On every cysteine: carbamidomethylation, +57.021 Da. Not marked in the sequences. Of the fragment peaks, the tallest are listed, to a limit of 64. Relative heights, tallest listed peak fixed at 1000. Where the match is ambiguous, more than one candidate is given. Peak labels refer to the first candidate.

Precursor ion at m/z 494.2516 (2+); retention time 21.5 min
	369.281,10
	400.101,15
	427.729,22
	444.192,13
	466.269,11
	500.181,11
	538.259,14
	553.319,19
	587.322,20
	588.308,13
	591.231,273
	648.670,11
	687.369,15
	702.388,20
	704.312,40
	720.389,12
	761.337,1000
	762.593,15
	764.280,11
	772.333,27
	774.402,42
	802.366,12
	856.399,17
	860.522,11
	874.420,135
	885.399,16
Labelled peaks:
m/z 591.231: y5
m/z 704.312: y6 +L
m/z 761.337: y7 +G
m/z 874.420: y8 +I
m/z 856.399: y8-H2O
Potential peptides:
#1 LIGLGEDDR (firm)
Mods: none | Bonds covered: 4 of 8 | Protein match: Proteasome inhibitor PI31 subunit (PDIGIT_LOCUS1949, A0A9W4XEM3) | Protein positions: 54-62 | Residues the ladder does not order: G5-R9

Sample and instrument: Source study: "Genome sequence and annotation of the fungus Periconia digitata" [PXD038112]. Organism(s): Periconia digitata. Sample details: strain: Y3 (CNCM I-4278); material: mycelium. Enzyme: trypsin. For these measurements the instrument was timsTOF Pro.